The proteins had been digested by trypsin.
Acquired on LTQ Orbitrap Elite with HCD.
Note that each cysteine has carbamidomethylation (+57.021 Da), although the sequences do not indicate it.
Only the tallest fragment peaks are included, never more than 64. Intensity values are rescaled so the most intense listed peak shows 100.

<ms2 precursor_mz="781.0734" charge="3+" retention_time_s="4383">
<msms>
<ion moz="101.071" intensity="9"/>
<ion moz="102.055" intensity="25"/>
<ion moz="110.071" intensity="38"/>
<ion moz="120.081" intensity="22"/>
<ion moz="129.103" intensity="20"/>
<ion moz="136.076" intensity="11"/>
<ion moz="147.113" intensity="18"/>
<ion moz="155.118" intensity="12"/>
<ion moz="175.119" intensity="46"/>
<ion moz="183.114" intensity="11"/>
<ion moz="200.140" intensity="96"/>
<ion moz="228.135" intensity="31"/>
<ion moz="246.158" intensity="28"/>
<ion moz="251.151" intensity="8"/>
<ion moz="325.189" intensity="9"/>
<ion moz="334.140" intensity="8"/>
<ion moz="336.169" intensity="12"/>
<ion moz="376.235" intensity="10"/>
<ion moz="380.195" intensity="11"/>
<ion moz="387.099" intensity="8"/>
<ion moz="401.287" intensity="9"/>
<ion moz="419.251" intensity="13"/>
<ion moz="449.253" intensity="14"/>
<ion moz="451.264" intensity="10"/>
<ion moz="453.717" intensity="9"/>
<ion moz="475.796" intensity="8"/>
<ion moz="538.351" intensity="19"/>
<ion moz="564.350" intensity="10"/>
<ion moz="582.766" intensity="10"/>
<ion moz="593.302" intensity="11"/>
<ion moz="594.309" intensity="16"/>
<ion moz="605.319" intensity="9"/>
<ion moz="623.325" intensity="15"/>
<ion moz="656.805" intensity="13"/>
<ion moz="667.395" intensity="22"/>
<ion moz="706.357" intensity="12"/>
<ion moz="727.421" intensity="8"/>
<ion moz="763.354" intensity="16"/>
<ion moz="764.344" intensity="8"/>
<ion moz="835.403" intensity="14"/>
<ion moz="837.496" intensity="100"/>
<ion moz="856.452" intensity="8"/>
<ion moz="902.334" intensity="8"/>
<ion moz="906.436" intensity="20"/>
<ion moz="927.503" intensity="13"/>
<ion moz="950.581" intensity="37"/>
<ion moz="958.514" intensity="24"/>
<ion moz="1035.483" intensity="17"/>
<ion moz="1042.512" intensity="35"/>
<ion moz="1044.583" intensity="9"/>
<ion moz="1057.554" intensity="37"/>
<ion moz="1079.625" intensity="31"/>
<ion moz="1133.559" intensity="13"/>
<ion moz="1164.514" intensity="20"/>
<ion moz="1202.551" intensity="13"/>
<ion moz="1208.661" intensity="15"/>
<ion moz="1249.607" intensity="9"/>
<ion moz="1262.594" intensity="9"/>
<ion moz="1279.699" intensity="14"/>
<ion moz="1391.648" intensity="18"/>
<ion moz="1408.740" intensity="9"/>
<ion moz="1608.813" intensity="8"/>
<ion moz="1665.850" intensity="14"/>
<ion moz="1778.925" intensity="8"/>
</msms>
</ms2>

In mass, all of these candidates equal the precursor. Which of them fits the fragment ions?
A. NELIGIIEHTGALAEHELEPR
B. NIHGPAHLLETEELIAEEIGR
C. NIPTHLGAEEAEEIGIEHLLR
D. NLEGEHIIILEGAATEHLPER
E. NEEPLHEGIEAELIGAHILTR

Answer C: NIPTHLGAEEAEEIGIEHLLR. b and y ion matches: 1 for A, 3 for B, 22 for C, 3 for D and 1 for E.

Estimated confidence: very strong
Ion assignments: 102.055 is immonium E, 110.071 is immonium H, 175.119 is y1, 200.140 is a2, 228.135 is b2, 251.151 is int HL, 325.189 is b3, 336.169 is int PTH, 380.195 is int IEH, 401.287 is y3, 419.251 is y7++, 449.253 is int IPTH, 475.796 is y8++, 538.351 is y4, 667.395 is y5, 837.496 is y7, 950.581 is y8, 958.514 is y17++, 1057.554 is y19++, 1079.625 is y9, 1133.559 is b11, 1208.661 is y10, 1262.594 is b12, 1279.699 is y11, 1391.648 is b13, 1408.740 is y12, 1608.813 is y14, 1665.850 is y15, 1778.925 is y16